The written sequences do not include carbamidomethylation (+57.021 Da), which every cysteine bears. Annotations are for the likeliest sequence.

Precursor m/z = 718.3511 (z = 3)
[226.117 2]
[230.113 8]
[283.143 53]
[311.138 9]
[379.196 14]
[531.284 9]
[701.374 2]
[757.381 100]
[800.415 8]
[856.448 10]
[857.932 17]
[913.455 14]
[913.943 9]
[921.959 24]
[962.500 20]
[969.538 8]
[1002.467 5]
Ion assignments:
531.284	y5
757.381	y7
379.196	y7²⁺
856.448	y8
969.538	y9
800.415	y16²⁺
857.932	y17²⁺
921.959	y18²⁺
311.138	b2
913.455	y18-NH3²⁺
283.143	a2
Plausible peptides:
1. YFQDSSAGAEKLVPEGIEGR	0.90
PTMs: none
Formula: C94H145N25O33
Monoisotopic mass: 2152.0437 Da
Error: -5.7 ppm
Share of listed intensity explained: 85%
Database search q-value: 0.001
Organism: Pseudomonas putida

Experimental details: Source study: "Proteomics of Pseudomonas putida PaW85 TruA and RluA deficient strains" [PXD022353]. Species of origin: Pseudomonas putida KT2440. Protease used: trypsin. Spectra were acquired on LTQ Orbitrap XL.